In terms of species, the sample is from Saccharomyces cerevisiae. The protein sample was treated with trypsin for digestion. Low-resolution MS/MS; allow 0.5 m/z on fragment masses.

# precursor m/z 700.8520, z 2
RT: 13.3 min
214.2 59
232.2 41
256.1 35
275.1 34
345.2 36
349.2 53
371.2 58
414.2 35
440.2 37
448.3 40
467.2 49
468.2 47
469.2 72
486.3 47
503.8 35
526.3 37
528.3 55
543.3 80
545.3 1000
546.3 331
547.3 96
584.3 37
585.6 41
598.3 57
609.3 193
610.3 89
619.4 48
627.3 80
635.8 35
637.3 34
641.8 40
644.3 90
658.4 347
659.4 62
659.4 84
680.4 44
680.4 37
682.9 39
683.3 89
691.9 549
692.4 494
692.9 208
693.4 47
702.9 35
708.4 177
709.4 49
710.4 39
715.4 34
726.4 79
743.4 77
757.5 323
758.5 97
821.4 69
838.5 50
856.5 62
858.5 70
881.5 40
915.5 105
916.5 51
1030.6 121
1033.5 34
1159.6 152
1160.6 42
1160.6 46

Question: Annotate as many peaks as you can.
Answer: {"232.2": "y2", "371.2": "b3", "448.3": "y4", "469.2": "b4-NH3", "486.3": "b4", "526.3": "b5-NH3", "528.3": "y5-NH3", "543.3": "b5", "545.3": "y5", "546.3": "y5 iso1", "627.3": "b6-NH3", "644.3": "b6", "658.4": "y6", "659.4": "y6 iso1", "691.9": "prec-H2O²⁺", "715.4": "a7", "726.4": "b7-NH3", "743.4": "b7", "757.5": "y7", "758.5": "y7 iso1", "838.5": "b8-H2O", "856.5": "b8", "858.5": "y8", "915.5": "y9", "916.5": "y9 iso1", "1030.6": "y10", "1159.6": "y11", "1160.6": "y11 iso1"}

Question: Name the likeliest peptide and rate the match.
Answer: QLEDGTVIPTDGR
Assignment confidence: 99%